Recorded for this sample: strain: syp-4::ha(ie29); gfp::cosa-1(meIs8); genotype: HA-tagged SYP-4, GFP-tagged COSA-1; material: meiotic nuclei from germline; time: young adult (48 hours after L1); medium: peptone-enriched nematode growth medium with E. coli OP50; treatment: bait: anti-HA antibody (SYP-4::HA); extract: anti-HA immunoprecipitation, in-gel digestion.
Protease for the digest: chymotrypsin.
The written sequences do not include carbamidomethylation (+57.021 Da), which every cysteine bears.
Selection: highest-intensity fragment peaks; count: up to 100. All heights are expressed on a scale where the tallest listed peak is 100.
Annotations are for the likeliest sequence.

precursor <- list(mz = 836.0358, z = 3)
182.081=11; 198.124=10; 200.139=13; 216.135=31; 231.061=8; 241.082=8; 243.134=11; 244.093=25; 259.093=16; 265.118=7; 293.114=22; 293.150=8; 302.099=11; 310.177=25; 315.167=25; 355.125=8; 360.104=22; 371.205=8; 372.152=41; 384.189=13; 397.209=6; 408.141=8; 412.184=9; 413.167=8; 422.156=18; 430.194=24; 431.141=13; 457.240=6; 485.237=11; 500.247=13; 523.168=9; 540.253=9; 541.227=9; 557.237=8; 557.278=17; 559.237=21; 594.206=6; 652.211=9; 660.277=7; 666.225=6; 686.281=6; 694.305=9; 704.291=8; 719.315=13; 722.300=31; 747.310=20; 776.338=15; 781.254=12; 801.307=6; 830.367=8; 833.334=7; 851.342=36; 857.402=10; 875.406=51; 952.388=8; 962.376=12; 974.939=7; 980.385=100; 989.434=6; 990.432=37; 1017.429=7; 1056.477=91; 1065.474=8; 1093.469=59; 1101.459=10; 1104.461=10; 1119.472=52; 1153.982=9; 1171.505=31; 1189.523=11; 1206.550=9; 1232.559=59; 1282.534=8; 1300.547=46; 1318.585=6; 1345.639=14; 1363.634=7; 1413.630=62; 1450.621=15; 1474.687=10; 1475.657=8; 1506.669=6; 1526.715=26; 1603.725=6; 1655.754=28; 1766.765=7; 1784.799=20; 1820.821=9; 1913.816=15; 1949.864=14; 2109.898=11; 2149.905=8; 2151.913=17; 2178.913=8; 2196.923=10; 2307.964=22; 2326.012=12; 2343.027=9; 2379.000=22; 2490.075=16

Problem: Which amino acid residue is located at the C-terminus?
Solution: Tyrosine (Y).

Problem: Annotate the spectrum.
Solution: 182.081 y1, 310.177 y2, 397.209 y3, 557.237 y4, 686.281 y5, 801.307 y6, 1056.477 y8, 1171.505 y9, 1300.547 y10, 1413.630 y11, 1526.715 y12, 1655.754 y13, 1784.799 y14, 1153.982 y18^2, 200.139 b2, 315.167 b3, 430.194 b4, 559.237 b5, 722.300 b6, 851.342 b7, 980.385 b8, 1093.469 b9, 1206.550 b10, 1450.621 b12, 1820.821 b15, 1949.864 b16, 2109.898 b17, 2196.923 b18, 293.150 y2-NH3, 1282.534 y10-H2O, 412.184 b4-H2O, 413.167 b4-NH3, 541.227 b5-H2O, 704.291 b6-H2O, 833.334 b7-H2O, 962.376 b8-H2O, 2178.913 b18-H2O, 694.305 a6, 952.388 a8, 1065.474 a9, 830.367 precursor-NH3^3, 198.124 int(SK-H2O), 216.135 int(SK), 231.061 int(DD), 241.082 int(EE-H2O), 243.134 int(EI), 259.093 int(EE), 265.118 int(EY-CO), 293.114 int(EY), 302.099 int(ADD), 360.104 int(DDE), 371.205 int(DVR), 408.141 int(DEY), 422.156 int(EYE), 431.141 int(ADDE), 500.247 int(EDVR), 523.168 int(DDEY)

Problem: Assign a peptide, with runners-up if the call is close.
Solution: KADDEYEEILEDVRDECSKY (prob. 99%)

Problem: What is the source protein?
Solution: Splicing factor U2AF 65 kDa subunit (uaf-1, P90978), residues 412 to 431.